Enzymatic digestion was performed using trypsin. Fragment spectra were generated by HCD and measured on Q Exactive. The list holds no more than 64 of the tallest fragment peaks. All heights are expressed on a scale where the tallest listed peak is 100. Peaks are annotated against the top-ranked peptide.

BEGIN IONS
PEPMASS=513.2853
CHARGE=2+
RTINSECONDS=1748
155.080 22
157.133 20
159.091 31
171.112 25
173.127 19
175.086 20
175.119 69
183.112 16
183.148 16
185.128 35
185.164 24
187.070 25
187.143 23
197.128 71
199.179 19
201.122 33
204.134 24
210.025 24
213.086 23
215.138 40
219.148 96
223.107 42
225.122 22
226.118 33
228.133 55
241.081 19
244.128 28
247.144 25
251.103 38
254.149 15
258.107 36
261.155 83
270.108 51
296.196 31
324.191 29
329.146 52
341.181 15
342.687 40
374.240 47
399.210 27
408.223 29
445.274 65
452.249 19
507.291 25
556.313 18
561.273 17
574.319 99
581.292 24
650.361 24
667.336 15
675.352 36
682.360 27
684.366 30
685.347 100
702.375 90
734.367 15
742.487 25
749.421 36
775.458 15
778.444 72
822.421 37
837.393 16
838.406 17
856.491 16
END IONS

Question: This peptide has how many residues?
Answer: The peptide is 9 residues long.

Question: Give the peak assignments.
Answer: y2 +NK (261.155); y3 +L (374.240); y4 +A (445.274); y5 +E (574.319); y6 +Q (702.375); b2 +(-17.03)-QL (225.122); b3 +V (324.191); b4 +Q (452.249); b5 +E (581.292); y2-NH3 (244.128); y5-H2O (556.313); y6-H2O (684.366); y6-NH3 (685.347); y6-H2O 2+ (342.687); a2 (197.128); a3 (296.196); internal QEA (329.146)

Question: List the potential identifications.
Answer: (-17.03)-QLVQEALNK (confidence 0.99)

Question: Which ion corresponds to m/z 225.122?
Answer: m/z 225.122 is assigned as b2, that is, the first 2 residues (QL), charge 1+.